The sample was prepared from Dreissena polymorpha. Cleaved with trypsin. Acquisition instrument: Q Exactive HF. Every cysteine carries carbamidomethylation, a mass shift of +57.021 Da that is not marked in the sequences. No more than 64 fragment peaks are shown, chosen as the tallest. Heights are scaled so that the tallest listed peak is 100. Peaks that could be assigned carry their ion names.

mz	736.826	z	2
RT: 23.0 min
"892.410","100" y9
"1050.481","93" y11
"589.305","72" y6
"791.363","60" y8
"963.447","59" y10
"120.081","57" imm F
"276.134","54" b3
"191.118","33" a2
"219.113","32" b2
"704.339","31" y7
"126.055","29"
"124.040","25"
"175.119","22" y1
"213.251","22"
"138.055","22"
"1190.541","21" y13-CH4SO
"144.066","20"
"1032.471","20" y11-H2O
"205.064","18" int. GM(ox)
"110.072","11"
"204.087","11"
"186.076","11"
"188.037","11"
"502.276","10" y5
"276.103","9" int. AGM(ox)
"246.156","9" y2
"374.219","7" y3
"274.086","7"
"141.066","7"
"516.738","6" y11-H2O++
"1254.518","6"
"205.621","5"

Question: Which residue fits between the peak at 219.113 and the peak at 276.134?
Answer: A difference of 57.021 is observed; it matches glycine (G), residue mass 57.021.

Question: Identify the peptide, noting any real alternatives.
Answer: FAGM(ox)SATSDSGAQAR - 99%

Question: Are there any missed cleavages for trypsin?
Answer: It has none.

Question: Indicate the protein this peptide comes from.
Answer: C3/C5 convertase (DPMN_149684, A0A9D4J5J2), residues 166 to 180.

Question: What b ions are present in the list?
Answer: b2 and b3.

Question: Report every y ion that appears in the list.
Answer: y1, y2, y3, y5, y6, y7, y8, y9, y10 and y11.